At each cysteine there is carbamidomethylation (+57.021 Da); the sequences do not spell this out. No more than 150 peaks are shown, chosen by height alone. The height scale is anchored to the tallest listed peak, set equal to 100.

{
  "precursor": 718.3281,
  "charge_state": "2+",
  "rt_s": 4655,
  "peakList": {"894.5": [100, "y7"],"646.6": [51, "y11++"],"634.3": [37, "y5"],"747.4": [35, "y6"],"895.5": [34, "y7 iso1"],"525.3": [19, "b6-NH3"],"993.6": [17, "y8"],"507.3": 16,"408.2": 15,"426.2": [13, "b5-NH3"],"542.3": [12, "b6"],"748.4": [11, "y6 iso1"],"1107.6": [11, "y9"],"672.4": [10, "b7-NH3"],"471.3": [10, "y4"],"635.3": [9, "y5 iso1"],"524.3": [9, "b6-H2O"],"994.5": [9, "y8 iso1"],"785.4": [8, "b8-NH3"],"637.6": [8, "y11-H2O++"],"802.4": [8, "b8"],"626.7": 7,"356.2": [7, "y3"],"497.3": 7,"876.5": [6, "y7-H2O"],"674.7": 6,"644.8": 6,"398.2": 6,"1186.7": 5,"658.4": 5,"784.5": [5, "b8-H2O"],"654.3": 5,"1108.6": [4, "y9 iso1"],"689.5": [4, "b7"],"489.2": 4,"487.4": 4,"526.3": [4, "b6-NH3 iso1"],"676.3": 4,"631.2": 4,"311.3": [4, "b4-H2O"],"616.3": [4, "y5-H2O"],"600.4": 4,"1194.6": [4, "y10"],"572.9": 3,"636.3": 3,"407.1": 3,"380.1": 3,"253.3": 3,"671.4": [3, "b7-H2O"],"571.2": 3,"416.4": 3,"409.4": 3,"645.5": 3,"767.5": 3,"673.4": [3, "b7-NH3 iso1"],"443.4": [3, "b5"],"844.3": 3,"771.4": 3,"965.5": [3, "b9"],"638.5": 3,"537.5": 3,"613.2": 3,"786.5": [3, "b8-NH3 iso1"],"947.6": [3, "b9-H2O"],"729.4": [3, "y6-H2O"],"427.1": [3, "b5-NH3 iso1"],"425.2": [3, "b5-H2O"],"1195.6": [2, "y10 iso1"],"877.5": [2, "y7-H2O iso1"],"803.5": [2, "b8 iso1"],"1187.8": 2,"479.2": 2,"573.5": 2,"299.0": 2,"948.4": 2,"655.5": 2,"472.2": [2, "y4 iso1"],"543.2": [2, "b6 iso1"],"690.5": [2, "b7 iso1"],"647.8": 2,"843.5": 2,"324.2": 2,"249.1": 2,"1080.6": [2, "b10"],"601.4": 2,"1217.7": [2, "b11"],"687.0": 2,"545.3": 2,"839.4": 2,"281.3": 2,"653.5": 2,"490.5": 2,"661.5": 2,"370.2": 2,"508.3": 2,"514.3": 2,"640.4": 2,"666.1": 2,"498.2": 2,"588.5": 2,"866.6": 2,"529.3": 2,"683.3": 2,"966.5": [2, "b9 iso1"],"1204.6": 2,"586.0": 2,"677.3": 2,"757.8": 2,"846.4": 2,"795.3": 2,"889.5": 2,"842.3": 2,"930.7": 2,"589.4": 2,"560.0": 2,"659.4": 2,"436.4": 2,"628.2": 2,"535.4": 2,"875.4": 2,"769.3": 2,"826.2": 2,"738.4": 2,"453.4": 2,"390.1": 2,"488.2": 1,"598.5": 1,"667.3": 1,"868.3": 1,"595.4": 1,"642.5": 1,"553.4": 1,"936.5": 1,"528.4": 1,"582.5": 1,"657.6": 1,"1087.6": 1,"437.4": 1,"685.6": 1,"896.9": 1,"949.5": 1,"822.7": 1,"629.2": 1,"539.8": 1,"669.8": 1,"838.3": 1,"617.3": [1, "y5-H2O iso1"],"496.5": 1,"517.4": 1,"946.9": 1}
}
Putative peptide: SGPSNVFLYDHAE
Estimated probability: 0.99
Close rivals: none in contention
Mods: none; Theoretical neutral mass: 1434.6416 Da; Precursor mass error: +0.1 ppm; Bond coverage: 10 of 12; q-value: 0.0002; Species: Schizosaccharomyces pombe; Residues whose order the peaks leave open: S1-G2, A12-E13

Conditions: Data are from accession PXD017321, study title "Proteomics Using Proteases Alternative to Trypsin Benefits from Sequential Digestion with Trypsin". Sample species: Schizosaccharomyces pombe OY26. Tandem mass spectra were obtained on LTQ Orbitrap Elite by means of CID fragmentation. Fragment masses are of low resolution, good to about 0.5 m/z.